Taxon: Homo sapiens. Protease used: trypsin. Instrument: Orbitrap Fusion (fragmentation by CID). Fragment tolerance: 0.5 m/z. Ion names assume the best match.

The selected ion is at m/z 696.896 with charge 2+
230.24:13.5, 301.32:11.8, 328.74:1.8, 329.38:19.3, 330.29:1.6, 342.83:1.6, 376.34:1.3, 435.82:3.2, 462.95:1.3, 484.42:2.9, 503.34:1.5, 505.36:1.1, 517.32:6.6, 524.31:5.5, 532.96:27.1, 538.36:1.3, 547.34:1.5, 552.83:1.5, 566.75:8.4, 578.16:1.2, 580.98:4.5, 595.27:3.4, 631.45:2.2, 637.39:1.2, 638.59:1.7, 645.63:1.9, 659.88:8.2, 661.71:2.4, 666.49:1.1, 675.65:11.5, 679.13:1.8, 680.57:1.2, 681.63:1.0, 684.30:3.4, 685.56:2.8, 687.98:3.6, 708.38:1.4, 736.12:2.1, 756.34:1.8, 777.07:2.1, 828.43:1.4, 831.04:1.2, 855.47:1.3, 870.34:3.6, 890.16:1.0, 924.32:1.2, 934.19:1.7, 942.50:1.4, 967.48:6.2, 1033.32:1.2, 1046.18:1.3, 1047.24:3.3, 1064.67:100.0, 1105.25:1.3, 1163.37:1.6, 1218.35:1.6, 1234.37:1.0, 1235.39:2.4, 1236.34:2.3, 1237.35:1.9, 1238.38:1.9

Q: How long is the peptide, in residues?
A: Its length is 10 residues.

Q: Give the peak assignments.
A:
1064.67  y9
532.96  y9++
329.38  b1
301.32  a1
967.48  y8
687.98  precursor-H2O++
435.82  y7++
484.42  y8++
685.56  y5

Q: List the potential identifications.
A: (+229.16)-VPPNAFSYLR
Estimated probability: 99%

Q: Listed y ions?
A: y5, y7, y8 and y9.

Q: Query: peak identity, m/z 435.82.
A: It is y7++ at m/z 435.82: the last 7 residues (NAFSYLR), charge 2+.